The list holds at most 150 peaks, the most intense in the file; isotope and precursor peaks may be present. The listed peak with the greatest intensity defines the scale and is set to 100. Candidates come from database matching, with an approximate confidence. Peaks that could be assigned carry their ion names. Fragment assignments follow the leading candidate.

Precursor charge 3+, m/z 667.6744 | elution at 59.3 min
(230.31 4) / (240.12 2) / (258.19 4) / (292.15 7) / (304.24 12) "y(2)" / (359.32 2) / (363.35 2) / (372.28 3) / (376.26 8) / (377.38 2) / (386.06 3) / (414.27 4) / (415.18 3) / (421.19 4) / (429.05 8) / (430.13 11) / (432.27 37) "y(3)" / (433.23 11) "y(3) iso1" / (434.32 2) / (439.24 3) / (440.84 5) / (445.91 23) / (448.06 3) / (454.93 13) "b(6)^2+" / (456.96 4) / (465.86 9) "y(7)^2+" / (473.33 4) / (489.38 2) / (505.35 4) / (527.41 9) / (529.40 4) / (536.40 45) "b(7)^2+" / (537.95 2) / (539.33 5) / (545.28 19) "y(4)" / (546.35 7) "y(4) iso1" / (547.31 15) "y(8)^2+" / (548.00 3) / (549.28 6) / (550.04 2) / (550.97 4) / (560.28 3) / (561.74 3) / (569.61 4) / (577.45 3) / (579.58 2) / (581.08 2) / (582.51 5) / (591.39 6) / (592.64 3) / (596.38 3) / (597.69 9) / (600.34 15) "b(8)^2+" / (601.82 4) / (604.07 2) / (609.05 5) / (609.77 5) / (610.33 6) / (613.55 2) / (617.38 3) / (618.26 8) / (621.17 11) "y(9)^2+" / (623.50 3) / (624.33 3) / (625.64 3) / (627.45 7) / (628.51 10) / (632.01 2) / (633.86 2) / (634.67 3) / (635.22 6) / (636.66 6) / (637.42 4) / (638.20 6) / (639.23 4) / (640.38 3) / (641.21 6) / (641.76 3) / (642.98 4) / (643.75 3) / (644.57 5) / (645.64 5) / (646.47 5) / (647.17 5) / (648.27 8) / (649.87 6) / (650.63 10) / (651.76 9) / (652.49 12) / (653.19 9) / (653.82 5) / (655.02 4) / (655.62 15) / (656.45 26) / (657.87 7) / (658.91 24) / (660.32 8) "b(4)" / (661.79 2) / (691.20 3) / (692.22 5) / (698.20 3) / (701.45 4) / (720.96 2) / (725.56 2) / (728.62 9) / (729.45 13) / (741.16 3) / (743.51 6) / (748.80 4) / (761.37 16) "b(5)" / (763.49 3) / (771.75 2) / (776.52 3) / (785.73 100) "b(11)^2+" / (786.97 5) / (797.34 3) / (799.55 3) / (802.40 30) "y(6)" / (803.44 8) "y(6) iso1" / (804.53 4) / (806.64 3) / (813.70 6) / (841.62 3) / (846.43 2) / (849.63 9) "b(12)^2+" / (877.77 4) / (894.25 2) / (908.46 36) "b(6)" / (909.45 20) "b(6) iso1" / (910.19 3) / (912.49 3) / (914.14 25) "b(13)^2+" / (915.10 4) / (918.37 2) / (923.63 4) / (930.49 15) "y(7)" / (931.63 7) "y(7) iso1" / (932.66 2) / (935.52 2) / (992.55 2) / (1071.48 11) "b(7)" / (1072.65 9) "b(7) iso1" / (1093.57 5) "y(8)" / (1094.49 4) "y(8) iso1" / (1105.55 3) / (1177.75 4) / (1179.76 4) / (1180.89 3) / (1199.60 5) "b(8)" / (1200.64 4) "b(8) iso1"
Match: (tmt)-ESLTTFYQEQIQER - 99%
Calculated mass: 2000.0054 Da | Precursor error: -2.0 ppm | Share of listed intensity explained: 46% | Cleavages seen: 9 of 13 | Source protein: Kinesin-like protein KIF20A (Kif20a, P97329) | Position in protein: 630-643 | Species: Mus musculus | Observed mass: 2000.001 Da | Order not fixed by the main ion series: E1-T4, E9-Q10

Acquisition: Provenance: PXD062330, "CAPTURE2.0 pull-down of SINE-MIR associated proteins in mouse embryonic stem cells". The sample was sourced from Mus musculus. Sample conditions: strain: embryonic stem cells; material: cells; extract: CAPTURE2.0 biotin pull-down (biotinylated dCas9 with MIR-targeting sgRNAs). The proteins were cleaved with trypsin. Precursors were fragmented using CID; instrument: Orbitrap Eclipse. The fragment scans are low resolution (about ±0.5 m/z).